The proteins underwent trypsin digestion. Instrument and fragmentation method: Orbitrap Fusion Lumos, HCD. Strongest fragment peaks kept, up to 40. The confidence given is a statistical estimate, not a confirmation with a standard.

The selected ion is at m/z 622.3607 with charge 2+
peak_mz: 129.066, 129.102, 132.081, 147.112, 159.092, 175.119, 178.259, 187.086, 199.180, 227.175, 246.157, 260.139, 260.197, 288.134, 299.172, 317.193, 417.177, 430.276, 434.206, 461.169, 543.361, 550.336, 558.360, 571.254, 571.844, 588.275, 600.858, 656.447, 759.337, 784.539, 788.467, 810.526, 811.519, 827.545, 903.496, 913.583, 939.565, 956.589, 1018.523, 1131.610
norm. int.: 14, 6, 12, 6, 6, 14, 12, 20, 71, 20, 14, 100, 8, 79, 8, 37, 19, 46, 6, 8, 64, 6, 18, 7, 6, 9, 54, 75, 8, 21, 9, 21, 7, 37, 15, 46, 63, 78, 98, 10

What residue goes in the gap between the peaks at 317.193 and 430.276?
The difference is 113.083, which corresponds to leucine or isoleucine (L/I), residue mass 113.084.

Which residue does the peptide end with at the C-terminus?
R (arginine).

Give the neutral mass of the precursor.
1242.707 Da, found by subtracting 1.00728 from the m/z and multiplying the difference by 2.

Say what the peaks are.
mz,ion
260.14,a2
288.13,b2
956.59,y8
656.45,y6
199.18,internal LL-CO
543.36,y5
939.57,y8-NH3
430.28,y4
317.19,y3
827.55,y7
810.53,y7-NH3
227.18,internal LL
417.18,b3
175.12,y1
246.16,y2
588.28,b4
571.25,b4-NH3
159.09,imm W
571.84,y9++

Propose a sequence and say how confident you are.
TWEK[+43.0058]LLLAAR 90%

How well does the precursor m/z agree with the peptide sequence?
The calculated m/z is 622.3615, so the error is -1.3 ppm.